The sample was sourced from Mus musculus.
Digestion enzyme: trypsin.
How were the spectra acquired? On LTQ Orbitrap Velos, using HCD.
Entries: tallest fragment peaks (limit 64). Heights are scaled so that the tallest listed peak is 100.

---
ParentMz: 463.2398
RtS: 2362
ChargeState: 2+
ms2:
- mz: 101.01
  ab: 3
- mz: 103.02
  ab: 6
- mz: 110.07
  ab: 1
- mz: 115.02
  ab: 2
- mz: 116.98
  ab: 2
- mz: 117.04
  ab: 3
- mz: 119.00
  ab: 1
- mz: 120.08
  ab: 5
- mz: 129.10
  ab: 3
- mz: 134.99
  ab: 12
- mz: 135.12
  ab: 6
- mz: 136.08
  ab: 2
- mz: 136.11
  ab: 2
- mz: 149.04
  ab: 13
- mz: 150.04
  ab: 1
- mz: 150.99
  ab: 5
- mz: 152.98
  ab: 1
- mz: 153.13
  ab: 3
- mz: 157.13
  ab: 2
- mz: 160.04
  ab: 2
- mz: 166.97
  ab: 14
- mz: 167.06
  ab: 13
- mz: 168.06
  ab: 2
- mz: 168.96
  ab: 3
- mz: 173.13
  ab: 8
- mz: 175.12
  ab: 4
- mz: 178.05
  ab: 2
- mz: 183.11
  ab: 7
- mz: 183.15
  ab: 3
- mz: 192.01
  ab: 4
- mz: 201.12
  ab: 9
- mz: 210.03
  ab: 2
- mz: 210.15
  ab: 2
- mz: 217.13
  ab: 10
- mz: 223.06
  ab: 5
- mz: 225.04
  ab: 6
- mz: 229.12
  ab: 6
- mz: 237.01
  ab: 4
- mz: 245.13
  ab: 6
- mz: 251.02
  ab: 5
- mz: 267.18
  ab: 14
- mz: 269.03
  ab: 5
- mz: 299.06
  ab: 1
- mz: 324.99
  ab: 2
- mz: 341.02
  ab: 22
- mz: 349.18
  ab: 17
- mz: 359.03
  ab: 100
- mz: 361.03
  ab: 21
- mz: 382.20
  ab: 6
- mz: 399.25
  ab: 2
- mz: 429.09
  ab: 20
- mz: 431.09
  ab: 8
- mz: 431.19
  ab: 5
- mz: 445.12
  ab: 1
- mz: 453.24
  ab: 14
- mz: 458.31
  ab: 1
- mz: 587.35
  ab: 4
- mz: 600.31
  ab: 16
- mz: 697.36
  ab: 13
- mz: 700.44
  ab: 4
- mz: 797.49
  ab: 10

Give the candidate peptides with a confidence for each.
LDPFADGGK[+6.0201], probability 0.99

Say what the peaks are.
120.08 imm. F, 135.12 y1-18, 136.11 y1-17, 153.13 y1, 201.12 a2, 210.15 y2, 229.12 b2, 267.18 y3, 349.18 y7^2, 382.20 y4, 431.19 internal DPFA, 453.24 y5, 600.31 y6, 697.36 y7

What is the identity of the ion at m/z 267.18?
m/z 267.18 is due to y3, that is, the last 3 residues (GGK), charge 1+.

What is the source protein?
Splicing factor 3B subunit 1 (Sf3b1, Q99NB9), residues 133 to 141.

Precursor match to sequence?
Theoretical m/z 463.2397; mass error +0.2 ppm.